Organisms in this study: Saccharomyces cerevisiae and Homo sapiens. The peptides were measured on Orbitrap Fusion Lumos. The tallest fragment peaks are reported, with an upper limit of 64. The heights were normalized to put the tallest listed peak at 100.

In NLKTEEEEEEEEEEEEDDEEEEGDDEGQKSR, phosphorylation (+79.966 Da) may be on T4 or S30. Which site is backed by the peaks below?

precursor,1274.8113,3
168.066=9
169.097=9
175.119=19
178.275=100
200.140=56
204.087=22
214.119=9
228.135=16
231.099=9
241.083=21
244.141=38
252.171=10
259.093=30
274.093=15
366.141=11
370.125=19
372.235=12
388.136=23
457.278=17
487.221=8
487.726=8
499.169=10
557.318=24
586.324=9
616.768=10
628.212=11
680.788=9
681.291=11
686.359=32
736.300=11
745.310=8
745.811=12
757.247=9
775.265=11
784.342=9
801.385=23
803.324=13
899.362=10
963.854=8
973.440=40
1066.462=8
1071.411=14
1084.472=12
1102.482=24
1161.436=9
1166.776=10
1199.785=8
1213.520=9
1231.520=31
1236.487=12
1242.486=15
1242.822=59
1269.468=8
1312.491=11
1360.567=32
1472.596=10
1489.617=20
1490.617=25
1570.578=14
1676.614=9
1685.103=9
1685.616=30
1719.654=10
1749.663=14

S30 is the modified position, so the peptide reads NLKTEEEEEEEEEEEEDDEEEEGDDEGQKS(ph)R. b4 at 457.278, y7 at 899.362 and y9 at 1071.411 can be matched with the modification on S30, but not with it on T4.

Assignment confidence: almost certain
Peaks accounted for:
a2: 200.140
b8: 973.440
y2-H3PO4: 244.141
y6-H3PO4: 686.359
b11: 1360.567
b10: 1231.520
y28-H3PO4^2 iso1: 1685.616
EE internal: 259.093
b12 iso1: 1490.617
b9: 1102.482
y5-H3PO4: 557.318
EEE internal: 388.136
y7-H3PO4: 801.385
EE-H2O internal: 241.083
b12: 1489.617
y1: 175.119
EEE-H2O internal: 370.125
b4: 457.278
b2: 228.135
y9: 1071.411
y13-NH3: 1570.578
b12^2 iso1: 745.811
b9-H2O: 1084.472
y3-H3PO4: 372.235
b11^2 iso1: 681.291
b12-H2O^2: 736.300
y11-NH3: 1312.491
y15-H3PO4: 1719.654
b12-NH3: 1472.596
y7: 899.362
y6: 784.342
b10-H2O: 1213.520
TE internal: 231.099
b5: 586.324
b11^2: 680.788
y28-H3PO4^2: 1685.103
b8^2 iso1: 487.726
b12^2: 745.310
b8^2: 487.221